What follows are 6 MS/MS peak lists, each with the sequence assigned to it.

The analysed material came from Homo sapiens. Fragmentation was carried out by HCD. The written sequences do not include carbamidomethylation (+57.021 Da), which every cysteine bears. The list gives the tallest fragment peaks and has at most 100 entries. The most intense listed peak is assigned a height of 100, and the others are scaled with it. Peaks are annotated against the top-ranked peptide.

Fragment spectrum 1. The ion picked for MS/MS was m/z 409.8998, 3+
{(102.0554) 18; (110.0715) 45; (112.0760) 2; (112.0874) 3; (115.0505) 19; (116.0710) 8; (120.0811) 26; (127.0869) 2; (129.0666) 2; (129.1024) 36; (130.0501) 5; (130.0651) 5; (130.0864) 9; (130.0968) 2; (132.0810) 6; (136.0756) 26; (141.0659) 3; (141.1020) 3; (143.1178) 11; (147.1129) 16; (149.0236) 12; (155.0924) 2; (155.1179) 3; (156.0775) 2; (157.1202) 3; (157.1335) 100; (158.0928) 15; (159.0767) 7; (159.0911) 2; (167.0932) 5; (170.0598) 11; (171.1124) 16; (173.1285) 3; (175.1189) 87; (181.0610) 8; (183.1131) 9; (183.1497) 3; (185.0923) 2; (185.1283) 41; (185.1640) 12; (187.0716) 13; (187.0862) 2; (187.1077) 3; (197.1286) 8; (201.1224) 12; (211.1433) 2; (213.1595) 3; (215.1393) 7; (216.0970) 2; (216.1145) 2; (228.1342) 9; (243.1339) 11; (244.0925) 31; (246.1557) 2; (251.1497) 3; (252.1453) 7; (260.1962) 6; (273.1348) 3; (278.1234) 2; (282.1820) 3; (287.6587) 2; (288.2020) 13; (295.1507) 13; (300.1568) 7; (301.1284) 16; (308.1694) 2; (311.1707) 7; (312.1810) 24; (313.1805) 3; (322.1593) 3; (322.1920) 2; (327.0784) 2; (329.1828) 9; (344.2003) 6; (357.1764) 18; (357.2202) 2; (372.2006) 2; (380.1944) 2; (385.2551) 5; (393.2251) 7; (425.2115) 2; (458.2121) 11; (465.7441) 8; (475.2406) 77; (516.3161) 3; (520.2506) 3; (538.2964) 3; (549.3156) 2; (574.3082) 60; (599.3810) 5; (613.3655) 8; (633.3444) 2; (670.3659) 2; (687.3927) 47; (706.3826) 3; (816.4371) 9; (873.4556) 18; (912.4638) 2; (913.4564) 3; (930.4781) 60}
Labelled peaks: 175.1189 y1 +R | 312.1810 y2 +H | 475.2406 y3 +Y | 574.3082 y4 +V | 287.6587 y4++ | 687.3927 y5 +L | 344.2003 y5++ | 816.4371 y6 +E | 873.4556 y7 +G | 930.4781 y8 +G | 465.7441 y8++ | 185.1283 b2 +LA | 158.0928 y1-NH3 | 295.1507 y2-NH3 | 458.2121 y3-NH3 | 670.3659 y5-NH3 | 912.4638 y8-H2O | 913.4564 y8-NH3 | 157.1335 a2 | 115.0505 GG internal | 143.1178 LG-CO internal | 159.0767 GE-CO internal | 171.1124 LG internal | 185.1640 LV-CO internal | 187.0716 GE internal | 213.1595 LV internal | 215.1393 EL-CO internal | 228.1342 LGG internal | 243.1339 EL internal | 244.0925 GGE internal | 273.1348 YH-CO internal | 300.1568 GEL internal | 301.1284 YH internal | 357.1764 LGGE internal | 102.0554 imm E | 110.0715 imm H | 112.0874 imm R-NH3 | 136.0756 imm Y
Interpretation: LALGGELVYHR - confident
Modifications: none; Source protein: Mitochondrial import receptor subunit TOM40 homolog (TOMM40, O96008); Location: 229-239

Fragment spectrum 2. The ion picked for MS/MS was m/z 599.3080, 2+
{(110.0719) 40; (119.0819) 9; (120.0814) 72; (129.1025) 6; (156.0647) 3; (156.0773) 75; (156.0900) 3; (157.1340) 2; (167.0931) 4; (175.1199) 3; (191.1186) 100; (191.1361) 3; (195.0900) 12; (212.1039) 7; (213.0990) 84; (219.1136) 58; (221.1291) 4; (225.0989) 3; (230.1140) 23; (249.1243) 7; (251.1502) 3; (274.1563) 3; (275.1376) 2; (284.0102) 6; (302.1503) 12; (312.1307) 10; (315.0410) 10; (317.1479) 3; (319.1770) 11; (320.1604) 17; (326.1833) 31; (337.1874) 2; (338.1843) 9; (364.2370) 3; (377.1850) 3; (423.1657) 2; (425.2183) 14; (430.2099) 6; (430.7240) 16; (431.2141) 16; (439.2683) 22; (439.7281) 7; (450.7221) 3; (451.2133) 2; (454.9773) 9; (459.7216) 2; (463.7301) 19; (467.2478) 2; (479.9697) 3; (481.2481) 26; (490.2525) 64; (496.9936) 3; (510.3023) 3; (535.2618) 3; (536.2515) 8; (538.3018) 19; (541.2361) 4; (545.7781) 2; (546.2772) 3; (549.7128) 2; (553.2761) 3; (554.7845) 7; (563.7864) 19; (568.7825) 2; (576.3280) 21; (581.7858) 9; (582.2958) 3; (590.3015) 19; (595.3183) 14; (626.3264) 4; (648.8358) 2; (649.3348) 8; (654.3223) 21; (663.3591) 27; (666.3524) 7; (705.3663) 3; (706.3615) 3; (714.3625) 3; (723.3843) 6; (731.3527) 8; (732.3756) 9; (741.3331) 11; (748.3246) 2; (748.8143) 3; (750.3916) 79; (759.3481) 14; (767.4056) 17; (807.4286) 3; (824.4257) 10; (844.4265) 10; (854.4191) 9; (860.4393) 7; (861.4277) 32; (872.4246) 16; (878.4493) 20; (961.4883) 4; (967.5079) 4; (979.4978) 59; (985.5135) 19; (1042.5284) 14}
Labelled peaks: 156.0773 y1 +H | 213.0990 y2 +G | 326.1833 y3 +I | 439.2683 y4 +L | 576.3280 y5 +H | 663.3591 y6 +S | 750.3916 y7 +S | 878.4493 y8 +Q | 439.7281 y8++ | 979.4978 y9 +T | 490.2525 y9++ | 563.7864 y10++ +F | 219.1136 b2 +AF | 320.1604 b3 +T | 759.3481 b7 | 872.4246 b8 +L | 985.5135 b9 +I | 1042.5284 b10 +G | 195.0900 y2-H2O | 732.3756 y7-H2O | 860.4393 y8-H2O | 861.4277 y8-NH3 | 430.7240 y8-H2O++ | 431.2141 y8-NH3++ | 961.4883 y9-H2O | 481.2481 y9-H2O++ | 554.7845 y10-H2O++ | 302.1503 b3-H2O | 430.2099 b4-H2O | 741.3331 b7-H2O | 854.4191 b8-H2O | 967.5079 b9-H2O | 191.1186 a2 | 731.3527 a7 | 590.3015 precursor-H2O++ | 212.1039 TQ-H2O internal | 221.1291 FT-CO internal | 225.0989 SH internal | 230.1140 TQ internal | 249.1243 FT internal | 251.1502 HL internal | 312.1307 SSH internal | 317.1479 TQS internal | 338.1843 SHL internal | 364.2370 HLI internal | 377.1850 FTQ internal | 425.2183 SSHL internal | 110.0719 imm H | 120.0814 imm F
Interpretation: AFTQSSHLIGH - confident
Modifications: none; Source protein: Neurotrophin receptor-interacting factor homolog (ZNF274, Q96GC6); Location: 627-637

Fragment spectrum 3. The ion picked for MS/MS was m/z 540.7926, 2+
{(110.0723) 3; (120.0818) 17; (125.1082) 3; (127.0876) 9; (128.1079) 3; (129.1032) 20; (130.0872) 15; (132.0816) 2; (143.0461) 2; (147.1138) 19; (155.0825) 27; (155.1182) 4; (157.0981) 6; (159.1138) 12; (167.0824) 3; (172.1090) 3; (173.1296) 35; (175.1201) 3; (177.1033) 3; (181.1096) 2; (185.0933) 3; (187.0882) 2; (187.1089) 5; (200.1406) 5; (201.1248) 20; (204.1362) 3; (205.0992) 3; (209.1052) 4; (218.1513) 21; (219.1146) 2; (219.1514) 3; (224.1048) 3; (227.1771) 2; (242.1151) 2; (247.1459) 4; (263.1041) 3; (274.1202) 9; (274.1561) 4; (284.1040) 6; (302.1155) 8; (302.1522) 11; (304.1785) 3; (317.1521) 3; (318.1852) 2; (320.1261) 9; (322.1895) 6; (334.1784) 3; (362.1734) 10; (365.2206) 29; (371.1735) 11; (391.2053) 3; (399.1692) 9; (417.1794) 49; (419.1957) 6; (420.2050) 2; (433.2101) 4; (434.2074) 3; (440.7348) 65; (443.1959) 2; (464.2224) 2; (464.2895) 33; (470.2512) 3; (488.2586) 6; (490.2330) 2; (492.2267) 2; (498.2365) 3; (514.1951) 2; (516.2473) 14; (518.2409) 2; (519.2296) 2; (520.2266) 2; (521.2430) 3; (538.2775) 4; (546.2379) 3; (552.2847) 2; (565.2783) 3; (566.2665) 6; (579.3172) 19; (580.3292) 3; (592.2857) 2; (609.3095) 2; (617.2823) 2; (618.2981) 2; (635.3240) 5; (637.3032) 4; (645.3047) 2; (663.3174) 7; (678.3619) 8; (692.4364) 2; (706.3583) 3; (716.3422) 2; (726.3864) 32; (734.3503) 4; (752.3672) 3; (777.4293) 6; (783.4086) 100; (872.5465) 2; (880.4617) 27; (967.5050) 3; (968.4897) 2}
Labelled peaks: 147.1138 y1 +K | 218.1513 y2 +A | 365.2206 y3 +F | 464.2895 y4 +V | 579.3172 y5 +D | 726.3864 y6 +F | 783.4086 y7 +G | 880.4617 y8 +P | 440.7348 y8++ | 201.1248 b2 +IS | 129.1032 y1-H2O | 130.0872 y1-NH3 | 200.1406 y2-H2O | 173.1296 a2 | 127.0876 PG-CO internal | 155.0825 PG internal | 157.0981 SP-CO internal | 167.0824 SP-H2O internal | 177.1033 GF-CO internal | 185.0933 SP internal | 205.0992 GF internal | 219.1146 FA internal | 219.1514 VF-CO internal | 224.1048 SPG-H2O internal | 242.1151 SPG internal | 247.1459 VF internal | 263.1041 FD internal | 302.1522 PGF internal | 318.1852 VFA internal | 320.1261 GFD internal | 362.1734 FDV internal | 417.1794 PGFD internal | 419.1957 GFDV internal | 433.2101 DVFA internal | 516.2473 PGFDV internal | 663.3174 PGFDVF internal | 120.0818 imm F
Interpretation: ISPGFDVFAK - confident
Modifications: none; Source protein: Complement C2 (C2, P06681); Location: 540-549

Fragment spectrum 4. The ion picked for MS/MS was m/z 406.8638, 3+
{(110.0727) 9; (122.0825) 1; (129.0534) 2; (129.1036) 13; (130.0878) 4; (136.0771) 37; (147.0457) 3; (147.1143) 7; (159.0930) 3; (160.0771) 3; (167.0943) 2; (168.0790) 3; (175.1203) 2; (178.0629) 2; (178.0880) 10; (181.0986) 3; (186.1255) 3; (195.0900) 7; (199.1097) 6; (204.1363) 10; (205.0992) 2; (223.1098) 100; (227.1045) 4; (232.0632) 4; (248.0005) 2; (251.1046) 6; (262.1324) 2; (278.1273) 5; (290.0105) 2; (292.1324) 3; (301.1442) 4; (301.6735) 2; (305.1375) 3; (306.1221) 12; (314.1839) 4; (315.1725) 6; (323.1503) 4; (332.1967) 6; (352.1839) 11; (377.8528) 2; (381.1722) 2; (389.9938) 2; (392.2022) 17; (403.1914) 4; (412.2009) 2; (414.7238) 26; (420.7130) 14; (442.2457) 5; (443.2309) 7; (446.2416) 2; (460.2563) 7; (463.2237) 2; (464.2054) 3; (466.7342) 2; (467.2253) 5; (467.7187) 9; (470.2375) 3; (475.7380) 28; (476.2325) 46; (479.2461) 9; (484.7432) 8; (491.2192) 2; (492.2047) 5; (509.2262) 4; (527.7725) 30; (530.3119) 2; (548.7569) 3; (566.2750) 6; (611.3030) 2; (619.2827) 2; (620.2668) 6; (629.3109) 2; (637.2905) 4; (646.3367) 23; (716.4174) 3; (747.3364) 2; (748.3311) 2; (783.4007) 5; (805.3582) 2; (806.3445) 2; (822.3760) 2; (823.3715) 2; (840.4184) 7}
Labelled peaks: 147.1143 y1 +K | 204.1363 y2 +G | 332.1967 y3 +Q | 460.2563 y4 +Q | 646.3367 y5 +W | 783.4007 y6 +H | 392.2022 y6++ | 840.4184 y7 +G | 420.7130 y7++ | 484.7432 y8++ +Q | 566.2750 y9++ +Y | 377.8528 y9+++ | 251.1046 b2 +SY | 129.1036 y1-H2O | 130.0878 y1-NH3 | 186.1255 y2-H2O | 314.1839 y3-H2O | 315.1725 y3-NH3 | 442.2457 y4-H2O | 443.2309 y4-NH3 | 629.3109 y5-NH3 | 412.2009 y7-NH3++ | 476.2325 y8-NH3++ | 223.1098 a2 | 167.0943 GH-CO internal | 195.0900 GH internal | 292.1324 YQ internal | 323.1503 QGH internal | 381.1722 GHW internal | 110.0727 imm H | 136.0771 imm Y | 159.0930 imm W
Interpretation: SYQGHWQQGK - confident
Modifications: none; Source protein: Junctophilin-4 (JPH4, Q96JJ6); Location: 60-69

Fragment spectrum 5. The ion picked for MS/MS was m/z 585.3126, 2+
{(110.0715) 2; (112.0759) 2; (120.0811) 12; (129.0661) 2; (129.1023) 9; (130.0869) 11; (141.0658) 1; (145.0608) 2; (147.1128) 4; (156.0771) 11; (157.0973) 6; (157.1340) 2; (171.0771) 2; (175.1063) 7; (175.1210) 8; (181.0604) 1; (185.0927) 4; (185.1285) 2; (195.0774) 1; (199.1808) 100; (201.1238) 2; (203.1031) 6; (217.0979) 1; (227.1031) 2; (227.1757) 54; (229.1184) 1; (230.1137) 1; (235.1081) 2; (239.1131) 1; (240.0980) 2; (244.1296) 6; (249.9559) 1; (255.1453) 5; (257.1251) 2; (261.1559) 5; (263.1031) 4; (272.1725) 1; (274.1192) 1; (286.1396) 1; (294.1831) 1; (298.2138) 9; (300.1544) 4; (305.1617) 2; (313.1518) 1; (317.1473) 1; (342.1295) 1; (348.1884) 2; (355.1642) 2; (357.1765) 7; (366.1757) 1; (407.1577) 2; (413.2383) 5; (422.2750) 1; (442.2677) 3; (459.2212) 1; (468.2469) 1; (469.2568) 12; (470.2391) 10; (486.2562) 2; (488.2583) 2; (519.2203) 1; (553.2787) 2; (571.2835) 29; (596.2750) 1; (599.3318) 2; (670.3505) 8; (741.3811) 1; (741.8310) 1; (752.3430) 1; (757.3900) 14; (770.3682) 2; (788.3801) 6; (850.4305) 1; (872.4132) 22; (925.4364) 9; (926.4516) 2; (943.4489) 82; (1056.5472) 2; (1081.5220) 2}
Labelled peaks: 156.0771 y1 +H | 255.1453 y2 +V | 470.2391 y4 +SQ | 571.2835 y5 +T | 286.1396 y5++ | 670.3505 y6 +V | 757.3900 y7 +S | 872.4132 y8 +D | 943.4489 y9 +A | 1056.5472 y10 +I | 227.1757 b2 +II | 298.2138 b3 +A | 413.2383 b4 +D | 599.3318 b6 +SV | 366.1757 y3-NH3 | 553.2787 y5-H2O | 925.4364 y9-H2O | 199.1808 a2 | 157.1340 IA-CO internal | 185.1285 IA internal | 201.1238 VT internal | 300.1544 IAD internal | 317.1473 TSQ internal | 110.0715 imm H
Interpretation: IIADSVTSQVH - confident
Modifications: none; Source protein: Low-density lipoprotein receptor-related protein 2 (LRP2, P98164); Location: 1446-1456

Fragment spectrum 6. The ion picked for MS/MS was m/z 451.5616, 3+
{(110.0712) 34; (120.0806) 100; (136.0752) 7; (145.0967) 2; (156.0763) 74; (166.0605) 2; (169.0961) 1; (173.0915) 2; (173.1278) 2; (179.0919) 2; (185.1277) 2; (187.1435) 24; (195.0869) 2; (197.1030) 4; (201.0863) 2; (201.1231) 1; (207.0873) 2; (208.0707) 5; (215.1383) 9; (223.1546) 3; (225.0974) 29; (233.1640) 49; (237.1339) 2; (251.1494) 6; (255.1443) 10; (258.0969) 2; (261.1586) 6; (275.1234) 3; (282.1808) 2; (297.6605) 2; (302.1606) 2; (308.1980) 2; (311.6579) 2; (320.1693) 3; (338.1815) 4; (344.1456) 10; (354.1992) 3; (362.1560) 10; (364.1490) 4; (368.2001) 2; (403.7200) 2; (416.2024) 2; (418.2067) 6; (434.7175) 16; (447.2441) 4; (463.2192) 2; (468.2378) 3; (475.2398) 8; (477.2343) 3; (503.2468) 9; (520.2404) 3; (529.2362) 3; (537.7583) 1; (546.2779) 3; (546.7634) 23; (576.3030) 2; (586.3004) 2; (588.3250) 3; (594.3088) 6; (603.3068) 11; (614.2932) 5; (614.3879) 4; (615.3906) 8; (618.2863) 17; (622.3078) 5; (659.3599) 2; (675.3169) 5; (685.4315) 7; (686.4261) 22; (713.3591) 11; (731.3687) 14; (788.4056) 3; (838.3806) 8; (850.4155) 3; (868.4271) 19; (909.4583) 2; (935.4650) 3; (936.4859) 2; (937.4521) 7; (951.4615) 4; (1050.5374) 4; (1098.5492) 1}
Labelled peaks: 156.0763 y1 +H | 255.1443 y2 +V | 418.2067 y3 +Y | 618.2863 y5 +AE | 731.3687 y6 +L | 868.4271 y7 +H | 434.7175 y7++ | 503.2468 y8++ +H | 546.7634 y9++ +S | 603.3068 y10++ +L | 261.1586 b2 +FL | 622.3078 b5 +SHH | 311.6579 b5++ | 368.2001 b6++ +L | 403.7200 b7++ +A | 935.4650 b8 +E | 468.2378 b8++ | 237.1339 y2-H2O | 529.2362 y4-H2O | 713.3591 y6-H2O | 850.4155 y7-H2O | 537.7583 y9-H2O++ | 233.1640 a2 | 594.3088 a5 | 173.0915 AE-CO internal | 173.1278 LS-CO internal | 185.1277 LA internal | 197.1030 SH-CO internal | 201.0863 AE internal | 201.1231 LS internal | 207.0873 SH-H2O internal | 223.1546 HL-CO internal | 225.0974 SH internal | 251.1494 HL internal | 275.1234 HH internal | 320.1693 LSH-H2O internal | 338.1815 LSH internal | 344.1456 SHH-H2O internal | 362.1560 SHH internal | 364.1490 AEY internal | 463.2192 AEYV internal | 475.2398 LSHH internal | 477.2343 LAEY internal | 110.0712 imm H | 120.0806 imm F | 136.0752 imm Y
Interpretation: FLSHHLAEYVH - confident
Modifications: none; Source protein: Tripartite motif-containing protein 44 (TRIM44, Q96DX7); Location: 52-62